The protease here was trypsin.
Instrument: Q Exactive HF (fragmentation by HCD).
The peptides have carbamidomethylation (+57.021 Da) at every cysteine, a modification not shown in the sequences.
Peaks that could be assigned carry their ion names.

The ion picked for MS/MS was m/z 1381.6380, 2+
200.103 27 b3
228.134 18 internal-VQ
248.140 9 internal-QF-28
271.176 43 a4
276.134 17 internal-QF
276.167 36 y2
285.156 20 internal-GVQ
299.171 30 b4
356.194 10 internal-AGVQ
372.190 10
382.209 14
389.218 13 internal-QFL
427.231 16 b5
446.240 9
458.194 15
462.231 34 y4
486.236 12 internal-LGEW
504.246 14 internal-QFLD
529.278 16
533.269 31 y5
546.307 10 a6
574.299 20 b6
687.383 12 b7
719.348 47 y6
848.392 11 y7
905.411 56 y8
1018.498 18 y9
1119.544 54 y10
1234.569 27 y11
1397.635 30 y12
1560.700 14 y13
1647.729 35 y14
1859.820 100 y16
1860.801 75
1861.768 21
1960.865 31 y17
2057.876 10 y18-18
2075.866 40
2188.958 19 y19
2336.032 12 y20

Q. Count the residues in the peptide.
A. 25 residues.

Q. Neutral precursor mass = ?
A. The value is 2761.261 Da, the product of (m/z − 1.00728) and 2.

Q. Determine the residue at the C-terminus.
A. Arginine, symbol R.

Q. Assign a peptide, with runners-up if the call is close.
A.
* AAGVQFLDTPDSYYDTLGEWAGETR (prob. 0.99)

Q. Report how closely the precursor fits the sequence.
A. Computed m/z 1381.6327, giving +3.9 ppm error.

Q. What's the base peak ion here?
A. It is y16 at m/z 1859.820: the last 16 residues (PDSYYDTLGEWAGETR), charge 1+.

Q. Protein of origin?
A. 4-hydroxyphenylpyruvate dioxygenase (hppD, A0ABY6I8Q6), residues 287 to 311.

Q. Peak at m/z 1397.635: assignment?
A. Identity of m/z 1397.635: y12 - the last 12 residues (YDTLGEWAGETR), charge 1+.